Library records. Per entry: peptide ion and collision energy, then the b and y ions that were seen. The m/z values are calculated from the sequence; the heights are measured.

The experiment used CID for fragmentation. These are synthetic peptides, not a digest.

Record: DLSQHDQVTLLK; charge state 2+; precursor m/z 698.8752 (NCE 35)
229.118 7 b2
260.197 10 y2
316.150 4 b3
351.231 1 y6^2
373.281 9 y3
412.680 1 b7^2
444.209 3 b4
462.215 1 b8^2
474.329 22 y4
477.274 18 y8^2
512.738 6 b9^2
541.304 7 y9^2
569.280 10 b10^2
573.397 8 y5
581.268 19 b5
584.820 100 y10^2
625.822 2 b11^2
641.362 88 y11^2
701.456 1 y6
816.483 40 y7
824.353 10 b7
923.422 22 b8
953.541 61 y8
1024.469 11 b9
1081.600 7 y9
1137.553 25 b10
1168.632 8 y10
1250.638 25 b11

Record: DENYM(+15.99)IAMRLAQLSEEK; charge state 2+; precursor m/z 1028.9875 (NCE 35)
359.120 4 b3
405.198 5 y3
459.251 6 y8^2
492.230 40 y4
522.183 7 b4
537.301 1 y9^2
570.744 6 b9^2
605.314 36 y5
627.286 3 b10^2
638.340 2 y11^2
662.805 10 b11^2
669.218 6 b5
694.882 5 y12^2
726.834 10 b12^2
733.373 19 y6
768.400 9 y13^2
782.303 5 b6
783.376 11 b13^2
804.410 16 y7
826.892 3 b14^2
849.931 8 y14^2
853.340 7 b7
891.413 7 b15^2
906.953 36 y15^2
917.494 14 y8
955.935 5 b16^2
971.474 100 y16^2
984.380 10 b8
1073.595 20 y9
1140.481 11 b9
1204.635 17 y10
1253.565 16 b10
1275.673 29 y11
1324.602 47 b11
1388.757 27 y12
1452.661 36 b12
1535.792 8 y13
1565.745 50 b13
1652.777 13 b14
1698.855 1 y14
1781.820 28 b15
1910.862 8 b16

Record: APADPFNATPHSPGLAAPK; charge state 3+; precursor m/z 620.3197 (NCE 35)
240.134 3 b3
244.166 4 y2
250.166 1 y5^2
278.676 1 y6^2
315.203 2 y3
327.203 2 y7^2
355.161 27 b4
370.719 1 y8^2
386.240 1 y4
439.248 2 y9^2
452.214 1 b5
487.775 17 y10^2
499.324 1 y5
538.298 4 y11^2
556.345 1 y6
560.265 11 b11^2
573.817 1 y12^2
599.282 3 b6
603.781 15 b12^2
630.838 2 y13^2
652.307 1 b13^2
653.398 15 y7
680.818 1 b14^2
704.373 3 y14^2
713.325 2 b7
737.360 1 b15^2
740.430 11 y8
752.899 100 y15^2
772.878 3 b16^2
784.362 3 b8
808.397 9 b17^2
810.412 27 y16^2
845.931 60 y17^2
856.923 1 b18^2
877.489 3 y9
885.410 6 b9
894.457 4 y18^2
974.542 10 y10
982.463 1 b10
1075.589 1 y11
1119.522 1 b11
1146.627 1 y12
1206.554 1 b12
1260.670 1 y13
1407.738 1 y14

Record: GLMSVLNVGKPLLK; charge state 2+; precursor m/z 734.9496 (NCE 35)
260.197 7 y2
302.153 3 b3
373.281 2 y3
377.763 2 y7^2
389.185 5 b4
470.334 100 y4
488.254 6 b5
491.326 5 y9^2
500.286 1 b10^2
540.861 6 y10^2
548.813 1 b11^2
584.377 28 y11^2
598.429 17 y5
601.338 7 b6
605.355 2 b12^2
649.897 36 y12^2
655.450 84 y6
661.897 3 b13^2
706.439 9 y13^2
715.381 5 b7
754.519 26 y7
814.449 28 b8
868.561 74 y8
871.471 7 b9
981.646 94 y9
999.566 9 b10
1080.714 15 y10
1096.618 2 b11
1167.746 16 y11
1209.702 10 b12
1298.786 2 y12
1322.786 19 b13

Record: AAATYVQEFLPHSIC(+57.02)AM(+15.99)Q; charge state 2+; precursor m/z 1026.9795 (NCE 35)
294.112 1 y2
315.166 1 b4
365.149 1 y3
478.230 1 b5
525.180 5 y4
536.749 1 y9^2
577.298 2 b6
610.284 1 y10^2
638.264 1 y5
664.835 1 b12^2
705.357 2 b7
708.351 1 b13^2
725.296 1 y6
738.834 1 y12^2
764.893 1 b14^2
788.368 1 y13^2
834.399 6 b8
844.909 1 b15^2
862.355 5 y7
869.900 2 y14^2
880.427 4 b16^2
959.407 100 y8
981.468 17 b9
991.461 1 y17^2
1072.491 31 y9
1094.552 32 b10
1191.604 1 b11
1219.560 14 y10
1328.663 1 b12
1348.602 10 y11
1415.695 1 b13
1476.661 9 y12
1528.779 11 b14
1575.729 5 y13
1688.810 5 b15
1738.793 1 y14
1759.847 6 b16
1839.840 1 y15
1906.883 1 b17

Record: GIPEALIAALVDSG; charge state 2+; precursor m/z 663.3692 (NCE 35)
268.166 2 b3
278.098 9 y3
377.167 9 y4
397.208 4 b4
468.245 9 b5
490.251 45 y5
561.288 26 y6
581.329 51 b6
632.325 100 y7
694.413 85 b7
745.409 43 y8
765.451 30 b8
836.488 46 b9
858.493 7 y9
929.530 7 y10
949.572 27 b10
1048.640 30 b11
1058.573 1 y11
1155.626 1 y12
1163.667 6 b12

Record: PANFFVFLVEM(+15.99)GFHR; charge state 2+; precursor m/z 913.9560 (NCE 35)
283.140 5 b3
312.178 4 y2
430.208 7 b4
446.211 1 y7^2
459.246 3 y3
502.753 1 y8^2
516.268 14 y4
576.287 4 y9^2
577.277 14 b5
625.821 2 y10^2
663.303 16 y5
676.345 15 b6
699.355 4 y11^2
772.890 5 y12^2
792.346 47 y6
823.414 20 b7
829.911 22 y13^2
865.430 11 y14^2
891.414 100 y7
936.498 14 b8
1004.498 38 y8
1035.566 17 b9
1151.567 81 y9
1164.609 9 b10
1250.635 39 y10
1311.644 4 b11
1368.666 3 b12
1397.703 23 y11
1515.734 7 b13
1544.772 3 y12
1652.793 16 b14
1658.815 1 y13